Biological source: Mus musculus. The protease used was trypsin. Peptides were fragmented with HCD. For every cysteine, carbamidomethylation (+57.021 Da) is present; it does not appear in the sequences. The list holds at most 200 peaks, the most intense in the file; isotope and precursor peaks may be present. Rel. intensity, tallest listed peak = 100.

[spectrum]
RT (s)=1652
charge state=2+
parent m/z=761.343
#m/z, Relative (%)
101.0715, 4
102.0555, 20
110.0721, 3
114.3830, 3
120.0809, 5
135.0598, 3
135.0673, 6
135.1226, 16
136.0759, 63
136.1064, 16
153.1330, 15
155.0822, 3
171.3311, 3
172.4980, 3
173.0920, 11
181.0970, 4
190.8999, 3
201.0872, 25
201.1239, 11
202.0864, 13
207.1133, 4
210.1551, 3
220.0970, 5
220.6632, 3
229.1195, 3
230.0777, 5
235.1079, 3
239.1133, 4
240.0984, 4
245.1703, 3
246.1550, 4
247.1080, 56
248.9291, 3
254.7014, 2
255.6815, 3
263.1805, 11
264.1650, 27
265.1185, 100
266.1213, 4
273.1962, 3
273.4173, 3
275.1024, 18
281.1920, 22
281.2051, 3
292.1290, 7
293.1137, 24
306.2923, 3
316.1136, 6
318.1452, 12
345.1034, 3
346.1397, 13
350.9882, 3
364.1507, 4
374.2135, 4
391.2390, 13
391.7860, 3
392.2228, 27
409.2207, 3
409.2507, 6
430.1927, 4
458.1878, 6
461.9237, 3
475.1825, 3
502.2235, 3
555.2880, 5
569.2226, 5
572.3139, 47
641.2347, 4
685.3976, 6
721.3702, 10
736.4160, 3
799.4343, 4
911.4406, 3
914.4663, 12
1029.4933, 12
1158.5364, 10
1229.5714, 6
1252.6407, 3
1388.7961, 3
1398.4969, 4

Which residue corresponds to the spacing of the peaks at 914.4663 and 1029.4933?
gap=115.0270; residue=aspartate (D); residue mass=115.0269

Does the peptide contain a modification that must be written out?
Yep: a heavy SILAC label on K12.

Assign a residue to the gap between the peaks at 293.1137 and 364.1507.
For a gap of 71.0370, the match is alanine (A), with residue mass 71.0371.

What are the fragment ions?
immonium Q (101.0715), a1 (102.0555), y1-H2O (135.1226), immonium Y (136.0759), y1-NH3 (136.1064), y1 (153.1330), internal-AE-CO (173.0920), internal-AE (201.0872), internal-YA-CO (207.1133), internal-DN (230.0777), internal-YA (235.1079), y2-H2O (263.1805), y2-NH3 (264.1650), a2 (265.1185), a2 M+1 (266.1213), b2-H2O (275.1024), y2 (281.1920), internal-YQ (292.1290), b2 (293.1137), internal-AED (316.1136), internal-DDN (345.1034), b3-H2O (346.1397), b3 (364.1507), y3-H2O (391.2390), y3-NH3 (392.2228), y3 (409.2507), internal-DDNI (458.1878), b4-H2O (475.1825), y4-NH3 (555.2880), y4 (572.3139), y5 (685.3976), y6 (799.4343), y7 (914.4663), y8 (1029.4933), y9 (1158.5364), y10 (1229.5714)

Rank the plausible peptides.
EYAEDDNIYQQK(+6.02), probability 99%

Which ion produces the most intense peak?
It is a2 at m/z 265.1185: the first 2 residues (EY), charge 1+, minus CO.

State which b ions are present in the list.
b2 and b3.

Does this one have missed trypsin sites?
No missed cleavages.

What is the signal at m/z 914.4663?
The signal at m/z 914.4663 corresponds to y7, namely the last 7 residues (DNIYQQK), charge 1+.